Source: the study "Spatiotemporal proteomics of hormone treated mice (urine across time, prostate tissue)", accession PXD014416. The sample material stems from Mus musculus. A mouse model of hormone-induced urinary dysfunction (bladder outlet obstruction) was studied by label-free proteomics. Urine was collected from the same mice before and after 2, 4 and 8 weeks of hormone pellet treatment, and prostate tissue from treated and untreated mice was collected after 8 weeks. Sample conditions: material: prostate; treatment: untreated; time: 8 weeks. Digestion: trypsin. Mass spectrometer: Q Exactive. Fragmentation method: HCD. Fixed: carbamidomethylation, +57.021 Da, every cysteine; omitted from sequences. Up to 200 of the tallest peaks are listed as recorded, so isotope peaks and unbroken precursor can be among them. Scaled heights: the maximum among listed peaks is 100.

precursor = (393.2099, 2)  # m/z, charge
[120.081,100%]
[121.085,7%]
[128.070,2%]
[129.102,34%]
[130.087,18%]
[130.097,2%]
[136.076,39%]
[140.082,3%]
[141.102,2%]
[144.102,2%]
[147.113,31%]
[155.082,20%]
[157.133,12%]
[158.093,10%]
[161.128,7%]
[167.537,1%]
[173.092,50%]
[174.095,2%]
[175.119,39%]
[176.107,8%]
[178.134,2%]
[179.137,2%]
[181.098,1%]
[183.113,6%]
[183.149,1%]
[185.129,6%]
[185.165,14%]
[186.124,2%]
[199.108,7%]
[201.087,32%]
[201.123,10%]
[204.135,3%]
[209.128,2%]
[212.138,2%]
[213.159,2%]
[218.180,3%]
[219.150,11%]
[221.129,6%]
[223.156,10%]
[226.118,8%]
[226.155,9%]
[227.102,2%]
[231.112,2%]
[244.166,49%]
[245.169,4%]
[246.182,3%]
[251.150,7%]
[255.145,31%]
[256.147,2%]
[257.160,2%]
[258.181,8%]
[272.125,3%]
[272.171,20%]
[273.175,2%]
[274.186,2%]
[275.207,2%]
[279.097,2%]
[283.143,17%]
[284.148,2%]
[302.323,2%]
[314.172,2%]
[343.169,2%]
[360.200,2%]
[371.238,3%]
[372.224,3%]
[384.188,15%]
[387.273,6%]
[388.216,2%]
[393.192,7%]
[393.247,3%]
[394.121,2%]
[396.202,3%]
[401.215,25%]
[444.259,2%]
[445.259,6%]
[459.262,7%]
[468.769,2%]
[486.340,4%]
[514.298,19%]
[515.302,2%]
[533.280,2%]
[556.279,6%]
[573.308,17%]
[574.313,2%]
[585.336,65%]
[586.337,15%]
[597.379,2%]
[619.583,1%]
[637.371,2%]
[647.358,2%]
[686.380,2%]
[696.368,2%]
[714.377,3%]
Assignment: EAAAAQPK
Est. probability: 60%
Alternative assignments: AEAAAQPK 35%
Fragment annotation, assuming the first: 147.11 (y1), 244.17 (y2), 372.22 (y3), 514.30 (y5), 585.34 (y6), 201.09 (b2), 272.13 (b3), 129.10 (y1-18), 130.09 (y1-17), 226.16 (y2-18), 173.09 (a2), 174.10 (a2 isotope), 245.17 (y2 isotope), 515.30 (y5 isotope), 586.34 (y6 isotope)